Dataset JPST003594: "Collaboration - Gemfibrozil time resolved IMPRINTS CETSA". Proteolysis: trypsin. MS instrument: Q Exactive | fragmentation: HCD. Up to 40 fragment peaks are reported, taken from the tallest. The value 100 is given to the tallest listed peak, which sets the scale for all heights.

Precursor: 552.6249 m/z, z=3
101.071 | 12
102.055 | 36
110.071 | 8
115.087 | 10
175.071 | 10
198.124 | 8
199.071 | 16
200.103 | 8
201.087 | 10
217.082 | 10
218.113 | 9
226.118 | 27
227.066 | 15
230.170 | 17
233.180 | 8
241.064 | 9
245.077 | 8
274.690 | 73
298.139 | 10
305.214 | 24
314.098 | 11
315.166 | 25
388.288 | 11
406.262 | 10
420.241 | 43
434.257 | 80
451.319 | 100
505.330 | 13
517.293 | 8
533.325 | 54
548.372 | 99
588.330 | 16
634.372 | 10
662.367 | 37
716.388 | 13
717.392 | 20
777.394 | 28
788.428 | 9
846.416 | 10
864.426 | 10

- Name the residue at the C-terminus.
  The residue is lysine (K).

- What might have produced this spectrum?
  - (tmtpro)-EVEN(deam)SEDPK(tmtpro) [99%]

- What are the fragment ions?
  102.055 is imm. E, 199.071 is internal SE-H2O, 217.082 is internal SE, 227.066 is internal EN(deam)-H2O, 245.077 is internal EN(deam), 274.690 is y2 2+, 305.214 is cleaved tag, 406.262 is a1, 434.257 is b1, 451.319 is y1, 505.330 is a2, 533.325 is b2, 548.372 is y2, 634.372 is a3, 662.367 is b3, 777.394 is b4, 846.416 is b5-H2O, 864.426 is b5

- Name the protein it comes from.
  Vinculin (VCL, P18206), residues 770 to 778.

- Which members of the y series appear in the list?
  y1 and y2.

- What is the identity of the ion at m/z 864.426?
  The identity of the m/z 864.426 peak is b5: the first 5 residues (EVENS), charge 1+.

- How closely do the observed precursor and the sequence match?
  The deviation from the calculated m/z of 552.6255 is -1.1 ppm.